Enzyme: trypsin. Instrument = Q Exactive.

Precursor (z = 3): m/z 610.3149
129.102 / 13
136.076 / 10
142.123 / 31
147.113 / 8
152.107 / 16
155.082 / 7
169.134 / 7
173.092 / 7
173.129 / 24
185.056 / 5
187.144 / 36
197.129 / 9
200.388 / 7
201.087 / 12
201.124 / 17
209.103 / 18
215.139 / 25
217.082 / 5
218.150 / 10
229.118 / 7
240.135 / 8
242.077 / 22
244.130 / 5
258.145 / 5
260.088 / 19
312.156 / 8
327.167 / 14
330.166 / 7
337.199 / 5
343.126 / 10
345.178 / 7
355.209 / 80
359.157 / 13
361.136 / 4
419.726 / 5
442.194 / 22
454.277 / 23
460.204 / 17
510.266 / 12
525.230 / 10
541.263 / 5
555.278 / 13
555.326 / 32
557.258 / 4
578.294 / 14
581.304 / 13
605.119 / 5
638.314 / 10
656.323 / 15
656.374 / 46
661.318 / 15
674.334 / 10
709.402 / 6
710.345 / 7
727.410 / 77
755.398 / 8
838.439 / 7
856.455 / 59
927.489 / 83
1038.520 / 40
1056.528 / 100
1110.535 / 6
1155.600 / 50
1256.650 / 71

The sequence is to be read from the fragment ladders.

The uncharged mass of the precursor at m/z 610.3149 (3+) is 1827.923 Da.

y fragments, read from the C-terminus, starting with one water and one proton (19.018):
y1 147.113: +128.095 = K
y2 218.150: +71.037 = A
y3 355.209: +137.059 = H
y4 454.277: +99.068 = V
y5 555.326: +101.049 = T
y6 656.374: +101.048 = T
y7 727.410: +71.036 = A
y8 856.455: +129.045 = E
y9 927.489: +71.034 = A
y10 1056.528: +129.039 = E
y11 1155.600: +99.072 = V
y12 1256.650: +101.050 = T
From the last y ion to the intact peptide (MH+): 572.28 = unidentified residues

Series: b; read from: N-terminus; start: a proton (1.007):
b2 215.139: +214.132 = possibly L/I + T (order not shown)
b3 330.166: +115.027 = D
b 674.334: +344.168 = unidentified residues

Across the two ladders, b 330.166 to the complement of y 1256.650: 243.12 = possibly D + K, or R + S (order not shown)

Putting the steps together: <214.132>D<243.12>TVEAEATTVHAK. This is not a full sequence.

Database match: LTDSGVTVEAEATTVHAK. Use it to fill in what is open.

214.132 Da is LT, whose residues add up to 214.132.
243.12 Da is SGV, whose residues add up to 243.122.
Total: 1827.921 Da calculated, 1827.923 Da from the precursor.

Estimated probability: 0.99
Annotated peaks: 129.102 y1-H2O, 147.113 y1, 155.082 int AT-H2O, 173.092 int AT, 187.144 a2, 197.129 b2-H2O, 201.087 int EA, 201.124 y2-NH3, 209.103 int HA, 215.139 b2, 217.082 int TD, 218.150 y2, 229.118 int VE, 240.135 int GVT-H2O, 242.077 int DSG-H2O, 244.130 int SGV, 258.145 int GVT, 260.088 int DSG, 312.156 b3-H2O, 330.166 b3, 337.199 y3-H2O, 345.178 int SGVT, 355.209 y3, 359.157 int DSGV, 361.136 int TDSG, 419.726 y8-H2O++, 454.277 y4, 555.278 b6-H2O, 555.326 y5, 656.323 b7-H2O, 656.374 y6, 674.334 b7, 709.402 y7-H2O, 727.410 y7, 755.398 b8-H2O, 838.439 y8-H2O, 856.455 y8, 927.489 y9, 1038.520 y10-H2O, 1056.528 y10, 1155.600 y11, 1256.650 y12